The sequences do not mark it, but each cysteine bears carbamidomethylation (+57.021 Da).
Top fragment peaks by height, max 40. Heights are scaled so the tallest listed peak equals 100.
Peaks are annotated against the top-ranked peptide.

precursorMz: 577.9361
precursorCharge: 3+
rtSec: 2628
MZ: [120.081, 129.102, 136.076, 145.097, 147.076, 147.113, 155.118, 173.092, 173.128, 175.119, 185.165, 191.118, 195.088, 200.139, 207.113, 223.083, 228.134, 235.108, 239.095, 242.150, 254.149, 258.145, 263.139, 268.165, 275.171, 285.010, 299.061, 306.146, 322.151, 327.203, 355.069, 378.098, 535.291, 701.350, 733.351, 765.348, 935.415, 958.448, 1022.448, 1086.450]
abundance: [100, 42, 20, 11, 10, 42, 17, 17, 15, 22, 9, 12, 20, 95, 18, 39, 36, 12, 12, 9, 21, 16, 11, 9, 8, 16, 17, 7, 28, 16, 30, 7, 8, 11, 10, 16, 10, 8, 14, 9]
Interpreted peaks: 147.113 = y1 +K, 275.171 = y2 +Q, 535.291 = y4 +M[+15.9949]L, 765.348 = y6 +DD, 1086.450 = y9 +SSM[+15.9949], 228.134 = b2 +NL, 327.203 = b3 +V, 129.102 = y1-H2O, 258.145 = y2-NH3, 701.350 = y6-CH4SO, 935.415 = y8-CH4SO, 1022.448 = y9-CH4SO, 200.139 = a2, 145.097 = int(TA-CO), 173.092 = int(TA), 207.113 = int(FS-CO), 235.108 = int(FS), 242.150 = int(LQ), 306.146 = int(AFS), 378.098 = int(M[+15.9949]DD), 120.081 = immonium F
Top candidate: NLVTAFSSM[+15.9949]DDM[+15.9949]LQK
Conf.: near certain
Lower-ranked matches: none
Modifications: oxidation on M9 and oxidation on M12
Error: +0.5 ppm
Share of listed intensity explained: 61%
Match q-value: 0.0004

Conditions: The sample was prepared from Canis lupus familiaris. The digestion used trypsin. Note that the instrument was Q Exactive Plus.